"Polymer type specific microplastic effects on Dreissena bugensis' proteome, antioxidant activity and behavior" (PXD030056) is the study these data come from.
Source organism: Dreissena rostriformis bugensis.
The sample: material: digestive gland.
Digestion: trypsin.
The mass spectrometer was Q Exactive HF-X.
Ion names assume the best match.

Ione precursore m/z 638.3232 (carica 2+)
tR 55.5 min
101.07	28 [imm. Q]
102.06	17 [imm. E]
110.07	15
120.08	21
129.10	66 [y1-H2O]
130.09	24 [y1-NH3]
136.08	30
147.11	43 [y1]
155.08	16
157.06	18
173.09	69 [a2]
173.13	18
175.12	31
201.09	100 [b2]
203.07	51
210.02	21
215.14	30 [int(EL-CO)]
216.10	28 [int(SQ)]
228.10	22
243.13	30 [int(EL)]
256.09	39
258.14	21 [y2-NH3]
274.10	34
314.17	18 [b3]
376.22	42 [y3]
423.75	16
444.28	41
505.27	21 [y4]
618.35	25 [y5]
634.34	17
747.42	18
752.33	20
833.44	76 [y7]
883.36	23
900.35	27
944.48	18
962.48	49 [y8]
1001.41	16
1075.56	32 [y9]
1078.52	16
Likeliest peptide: AELESQLETQK (0.99)
Formula: C53H90N14O22
Monoisotopic mass: 1274.6354 Da
Precursor mass error: -2.8 ppm
Peptide ends: one end was not made by the enzyme
Residues the ladder does not order: A1-E2, S5-Q6, T9-Q10